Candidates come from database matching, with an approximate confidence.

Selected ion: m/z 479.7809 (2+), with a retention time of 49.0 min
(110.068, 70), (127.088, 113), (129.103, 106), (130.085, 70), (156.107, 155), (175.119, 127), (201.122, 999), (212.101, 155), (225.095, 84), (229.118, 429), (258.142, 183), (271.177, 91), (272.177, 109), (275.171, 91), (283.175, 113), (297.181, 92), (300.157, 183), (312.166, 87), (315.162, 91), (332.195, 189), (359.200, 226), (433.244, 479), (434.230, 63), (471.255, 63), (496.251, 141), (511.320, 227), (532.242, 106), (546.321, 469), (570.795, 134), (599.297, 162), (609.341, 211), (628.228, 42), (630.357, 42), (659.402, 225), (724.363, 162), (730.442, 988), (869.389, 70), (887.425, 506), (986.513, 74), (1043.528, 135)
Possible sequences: {"DIALITGQK": 0.99}
Molecular formula: C42H75N11O14; Monoisotopic mass: 957.5495 Da; Share of listed intensity explained: 56%; Protein match: Large ribosomal subunit protein uL5c (RPL5, O04603); Residues: 111-119; Taxon: Arabidopsis thaliana
Fragment annotation: y1-18 129.103; y1-17 130.085; a2 201.122; b2 229.118; y2-17 258.142; y2 275.171; b3 300.157; y3-17 315.162; y3 332.195; y4 433.244; y5 546.321; y6 659.402; y7 730.442

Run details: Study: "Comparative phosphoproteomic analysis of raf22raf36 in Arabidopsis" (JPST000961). Sample origin: Arabidopsis thaliana. The study examines how the Raf-like kinases Raf36 and Raf22, which act downstream of SnRK2 kinases, shape abscisic acid (ABA) signalling in Arabidopsis. Phosphoproteomes of wild-type and raf22raf36-1 double mutant plants were compared to find proteins phosphorylated downstream of these kinases. Phosphopeptide-enriched protein digests from Arabidopsis plants analysed by LC-MS/MS on a TripleTOF 5600. Protease for the digest: trypsin. Acquired on TripleTOF 5600.